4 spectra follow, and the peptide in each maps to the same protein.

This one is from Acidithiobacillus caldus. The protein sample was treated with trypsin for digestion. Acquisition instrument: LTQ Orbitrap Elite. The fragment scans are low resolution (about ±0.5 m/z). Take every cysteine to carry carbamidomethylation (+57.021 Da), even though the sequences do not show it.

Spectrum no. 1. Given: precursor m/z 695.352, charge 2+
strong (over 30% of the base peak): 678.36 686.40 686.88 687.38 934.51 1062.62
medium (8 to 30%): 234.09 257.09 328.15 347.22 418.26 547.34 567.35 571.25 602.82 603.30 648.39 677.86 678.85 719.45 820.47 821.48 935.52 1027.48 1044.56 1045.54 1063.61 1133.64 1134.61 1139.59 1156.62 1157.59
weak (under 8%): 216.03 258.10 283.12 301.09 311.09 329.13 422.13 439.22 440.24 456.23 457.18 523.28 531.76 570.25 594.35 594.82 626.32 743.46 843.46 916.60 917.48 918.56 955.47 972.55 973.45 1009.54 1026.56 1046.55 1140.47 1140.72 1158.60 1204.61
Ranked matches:
1. ANAAQNTATEALSK: 99%
Peak assignments: y2 at 234.09, b3 at 257.09, b4-NH3 at 311.09, b4 at 328.15, y3 at 347.22, y4 at 418.26, b5-NH3 at 439.22, b5 at 456.23, y10++ at 531.76, y5 at 547.34, y11++ at 567.35, b6 at 570.25, y12++ at 602.82, y6 at 648.39, p-H2O++ at 686.40, y7 at 719.45, y8 at 820.47, y8 M+1 at 821.48, b9 at 843.46, y9-H2O at 916.60, y9-NH3 at 917.48, y9-NH3 M+1 at 918.56, y9 at 934.51, y9 M+1 at 935.52, b10-NH3 at 955.47, b10 at 972.55, b11-NH3 at 1026.56, y10-H2O at 1044.56, y10-NH3 at 1045.54, y10-NH3 M+1 at 1046.55, y10 at 1062.62, y10 M+1 at 1063.61, y11 at 1133.64, y11 M+1 at 1134.61, b12-NH3 at 1139.59, b12-NH3 M+1 at 1140.47, b12 at 1156.62, y12 at 1204.61

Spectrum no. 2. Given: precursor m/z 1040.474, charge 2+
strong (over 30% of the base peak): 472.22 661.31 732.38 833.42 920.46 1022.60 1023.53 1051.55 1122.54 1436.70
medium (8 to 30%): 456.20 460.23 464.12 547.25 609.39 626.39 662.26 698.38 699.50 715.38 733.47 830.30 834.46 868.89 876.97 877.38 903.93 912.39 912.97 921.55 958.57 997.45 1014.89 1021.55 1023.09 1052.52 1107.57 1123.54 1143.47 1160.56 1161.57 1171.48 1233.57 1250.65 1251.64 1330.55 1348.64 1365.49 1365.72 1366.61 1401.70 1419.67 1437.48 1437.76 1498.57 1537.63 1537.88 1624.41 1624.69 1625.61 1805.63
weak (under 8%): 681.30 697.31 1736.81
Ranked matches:
1. ANAAQSTADQAMSTANSANQK: 99%
Peak assignments: b5 at 456.20, y4 at 460.23, y5 at 547.25, b7-H2O at 626.39, y6 at 661.31, y6 M+1 at 662.26, b8-H2O at 697.31, b8-NH3 at 698.38, b8 at 715.38, y7 at 732.38, y7 M+1 at 733.47, b9 at 830.30, y8 at 833.42, y8 M+1 at 834.46, y17++ at 876.97, y18++ at 912.39, y9 at 920.46, y9 M+1 at 921.55, b10 at 958.57, y10 at 1051.55, y10 M+1 at 1052.52, y11 at 1122.54, y11 M+1 at 1123.54, b12-NH3 at 1143.47, b12 at 1160.56, y12-NH3 at 1233.57, y12 at 1250.65, b14-H2O at 1330.55, b14 at 1348.64, y13 at 1365.49, b15-H2O at 1401.70, b15 at 1419.67, y14 at 1436.70, y15 at 1537.63, y16 at 1624.69, y16 M+1 at 1625.61

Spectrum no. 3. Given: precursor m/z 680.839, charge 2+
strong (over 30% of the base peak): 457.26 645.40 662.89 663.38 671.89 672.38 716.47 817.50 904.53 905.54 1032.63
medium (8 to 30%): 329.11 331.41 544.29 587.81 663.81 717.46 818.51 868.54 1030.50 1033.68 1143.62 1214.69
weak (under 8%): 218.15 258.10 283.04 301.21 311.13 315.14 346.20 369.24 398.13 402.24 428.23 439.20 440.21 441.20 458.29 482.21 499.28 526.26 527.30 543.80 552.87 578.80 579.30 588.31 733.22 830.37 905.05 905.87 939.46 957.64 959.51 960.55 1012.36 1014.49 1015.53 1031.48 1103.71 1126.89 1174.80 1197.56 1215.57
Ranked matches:
1. ADAAQSTANEALAK: 99%
Peak assignments: y2 at 218.15, b3 at 258.10, a4 at 301.21, b4-H2O at 311.13, b4 at 329.11, y3 at 331.41, y4 at 402.24, b5-H2O at 439.20, b5 at 457.26, b5 M+1 at 458.29, b6-H2O at 526.26, b6 at 544.29, y12++ at 587.81, y6 at 645.40, p-H2O++ at 671.89, y7 at 716.47, y7 M+1 at 717.46, y8 at 817.50, y8 M+1 at 818.51, b9 at 830.37, y9 at 904.53, b10 at 959.51, b10 M+1 at 960.55, y10-H2O at 1014.49, y10-NH3 at 1015.53, b11 at 1030.50, b11 M+1 at 1031.48, y10 at 1032.63, y10 M+1 at 1033.68, y11 at 1103.71, b12 at 1143.62, y12 at 1174.80, b13-NH3 at 1197.56, b13 at 1214.69, b13 M+1 at 1215.57

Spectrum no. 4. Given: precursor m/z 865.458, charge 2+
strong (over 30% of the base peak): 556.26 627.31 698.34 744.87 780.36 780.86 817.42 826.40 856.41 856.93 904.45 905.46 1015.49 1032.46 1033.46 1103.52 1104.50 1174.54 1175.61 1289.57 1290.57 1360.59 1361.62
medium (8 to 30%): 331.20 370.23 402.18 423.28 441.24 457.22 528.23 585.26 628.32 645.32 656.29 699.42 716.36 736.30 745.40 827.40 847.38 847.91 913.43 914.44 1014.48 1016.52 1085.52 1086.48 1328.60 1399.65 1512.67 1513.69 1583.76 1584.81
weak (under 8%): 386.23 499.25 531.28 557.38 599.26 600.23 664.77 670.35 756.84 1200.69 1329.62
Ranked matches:
1. VAAKADAAQSTANEALAK: 99%
Peak assignments: y3 at 331.20, b4 at 370.23, y4 at 402.18, b5-H2O at 423.28, b5 at 441.24, b10++ at 457.22, a6 at 528.23, y5 at 531.28, b6 at 556.26, b6 M+1 at 557.38, a7 at 599.26, b7 at 627.31, y6 at 645.32, b14++ at 664.77, a8 at 670.35, b8 at 698.34, b8 M+1 at 699.42, y7 at 716.36, y15++ at 744.87, b16++ at 756.84, y16++ at 780.86, y8 at 817.42, b9 at 826.40, b9 M+1 at 827.40, p-H2O++ at 856.41, y9 at 904.45, y9 M+1 at 905.46, b10 at 913.43, b10 M+1 at 914.44, b11 at 1014.48, y10-NH3 at 1015.49, y10-NH3 M+1 at 1016.52, y10 at 1032.46, y10 M+1 at 1033.46, b12 at 1085.52, y11 at 1103.52, y11 M+1 at 1104.50, y12 at 1174.54, y12 M+1 at 1175.61, y13 at 1289.57, y13 M+1 at 1290.57, b14 at 1328.60, b14 M+1 at 1329.62, y14 at 1360.59, y14 M+1 at 1361.62, b15 at 1399.65, b16 at 1512.67, b16 M+1 at 1513.69, b17 at 1583.76, b17 M+1 at 1584.81

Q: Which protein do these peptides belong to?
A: Lipoprotein (BAE27_07900, A0A1E7YZ59).

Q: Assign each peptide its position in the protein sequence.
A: VAAKADAAQSTANEALAK (31-48), ADAAQSTANEALAK (35-48), ANAAQNTATEALSK (49-62), ANAAQSTADQAMSTANSANQK (63-83).

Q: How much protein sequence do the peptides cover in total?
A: 53 of 101 residues (52%).